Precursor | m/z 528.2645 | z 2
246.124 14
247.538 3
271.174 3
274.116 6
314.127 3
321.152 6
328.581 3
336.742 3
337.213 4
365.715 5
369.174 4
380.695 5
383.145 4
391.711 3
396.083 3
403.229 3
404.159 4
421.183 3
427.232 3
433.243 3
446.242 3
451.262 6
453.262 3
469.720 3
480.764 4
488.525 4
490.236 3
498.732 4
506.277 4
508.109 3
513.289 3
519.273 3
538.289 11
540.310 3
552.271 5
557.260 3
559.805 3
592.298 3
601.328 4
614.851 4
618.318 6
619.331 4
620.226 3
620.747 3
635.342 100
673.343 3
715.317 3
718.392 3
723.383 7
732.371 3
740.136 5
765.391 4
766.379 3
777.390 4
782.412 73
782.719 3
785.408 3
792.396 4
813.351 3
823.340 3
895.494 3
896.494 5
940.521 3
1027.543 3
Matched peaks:
mz,ion
451.26,y3 +IYR
538.29,y4 +S
635.34,y5 +P
782.41,y6 +F
391.71,y6++
895.49,y7 +I
274.12,b2 +C(+57.02)I
421.18,b3 +F
321.15,y2-NH3
618.32,y5-NH3
765.39,y6-NH3
246.12,a2
519.27,precursor-H2O++
Call: C(+57.02)IFPSIYR
Assignment confidence: high, 99%
Precursor mass error: -11.9 ppm; Explained intensity: 57%; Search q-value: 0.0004; Precursor neutral mass: 1054.514 Da

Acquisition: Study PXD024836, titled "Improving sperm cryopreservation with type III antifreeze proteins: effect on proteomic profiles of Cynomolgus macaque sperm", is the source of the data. Experimental condition: organism: Macaca fascicularis; material: sperm. Digestion enzyme: trypsin. The instrument in this experiment was timsTOF Pro.